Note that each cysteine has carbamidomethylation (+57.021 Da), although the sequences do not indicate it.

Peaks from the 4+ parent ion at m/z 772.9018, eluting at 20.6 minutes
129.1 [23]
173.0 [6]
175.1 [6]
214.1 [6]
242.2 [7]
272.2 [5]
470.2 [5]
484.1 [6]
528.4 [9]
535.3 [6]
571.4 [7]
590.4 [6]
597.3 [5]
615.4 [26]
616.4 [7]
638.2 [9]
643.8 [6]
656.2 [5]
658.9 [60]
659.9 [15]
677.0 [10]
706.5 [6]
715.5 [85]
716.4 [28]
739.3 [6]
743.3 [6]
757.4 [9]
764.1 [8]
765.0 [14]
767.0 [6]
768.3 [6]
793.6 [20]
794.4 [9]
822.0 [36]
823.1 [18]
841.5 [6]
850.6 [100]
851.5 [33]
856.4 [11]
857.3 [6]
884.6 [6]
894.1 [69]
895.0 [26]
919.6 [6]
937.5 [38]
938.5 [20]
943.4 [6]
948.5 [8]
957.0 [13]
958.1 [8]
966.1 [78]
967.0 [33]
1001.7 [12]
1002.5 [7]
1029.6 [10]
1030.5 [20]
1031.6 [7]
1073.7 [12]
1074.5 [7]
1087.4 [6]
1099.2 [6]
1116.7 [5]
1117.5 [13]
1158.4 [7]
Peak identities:
175.1: y1 +R
272.2: y2 +P
528.4: y10^2+
615.4: y12^2+ +SS
658.9: y13^2+ +S
765.0: y15^2+ +VL
793.6: y16^2+ +G
822.0: y17^2+ +G
850.6: y18^2+ +G
894.1: y19^2+ +S
937.5: y20^2+ +S
966.1: y21^2+ +G
1001.7: y22^2+ +A
1073.7: y24^2+ +SG
1117.5: y25^2+ +S
242.2: b2 +LK
470.2: b4 +LD
656.2: b6 +GE
757.4: b7 +T
856.4: b8 +V
943.4: b9 +S
1030.5: b10 +S
1087.4: b11 +G
841.5: y18-18^2+
957.0: y21-18^2+
638.2: b6-18
715.5: y14^2+ or b16-17^2+
857.3: b8 isotope
1031.6: b10 isotope
Best hit: LKLDGETVSSGAGSSGGGVLSSSGSAPTTLRPR
Probability: 0.98
Modifications: none
Calculated monoisotopic mass: 3087.5796 Da
Matched intensity: 65%
Protein: Transcription initiation factor TFIID subunit 4 (Taf4, P47825)
Position in protein: 858-890
Organism: Drosophila melanogaster
Precursor neutral mass: 3087.578 Da

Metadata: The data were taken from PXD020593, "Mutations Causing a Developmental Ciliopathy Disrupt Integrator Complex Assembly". Species listed for the study: Drosophila melanogaster and Homo sapiens. Nuclear extracts, anti-FLAG agarose immunoprecipitation, S-Trap digestion with trypsin; nanoLC-MS/MS on C18 PepMap column, Orbitrap Fusion, positive mode top-speed DDA with ion-trap CID MS/MS, label free. Conditions of this sample: strain: S2. Enzyme used for proteolysis: trypsin. The measurements were made on Orbitrap Fusion. Fragments were measured at unit resolution, so match them within 0.5 m/z.